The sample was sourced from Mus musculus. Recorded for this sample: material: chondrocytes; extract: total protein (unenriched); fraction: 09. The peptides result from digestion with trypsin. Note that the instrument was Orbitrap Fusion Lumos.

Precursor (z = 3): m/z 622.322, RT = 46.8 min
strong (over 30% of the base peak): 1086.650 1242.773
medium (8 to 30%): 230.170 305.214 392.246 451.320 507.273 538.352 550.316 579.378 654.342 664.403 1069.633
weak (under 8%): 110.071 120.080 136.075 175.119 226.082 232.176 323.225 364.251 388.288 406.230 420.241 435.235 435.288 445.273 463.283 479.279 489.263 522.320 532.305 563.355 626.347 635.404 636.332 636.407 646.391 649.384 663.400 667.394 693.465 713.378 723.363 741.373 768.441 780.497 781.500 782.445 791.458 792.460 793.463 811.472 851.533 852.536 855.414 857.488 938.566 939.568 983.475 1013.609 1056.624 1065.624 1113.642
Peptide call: [TMTpro]-DSFSNQNTESK[TMTpro]
Probability: 0.99
Other candidates: nothing close
Modified residues: a TMTpro tag on the N-terminus and a TMTpro tag on K11; Calculated monoisotopic mass: 1863.9460 Da; Explained intensity: 28%; Bond coverage: 10 of 10; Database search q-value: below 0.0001; Protein: Rho GTPase-activating protein 7 (Dlc1, Q9R0Z9); Observed mass: 1863.944 Da
Fragment assignments: imm. F at 120.080, tag ion at 305.214, a1 at 392.246, b1 at 420.241, y1 at 451.320, a2 at 479.279, b2-H2O at 489.263, b2 at 507.273, y2 at 538.352, a3 at 626.347, b3-H2O at 636.332, y3-H2O at 649.384, b3 at 654.342, y3 at 667.394, a4 at 713.378, y10++ at 723.363, b4 at 741.373, y4 at 768.441, b5 at 855.414, b6 at 983.475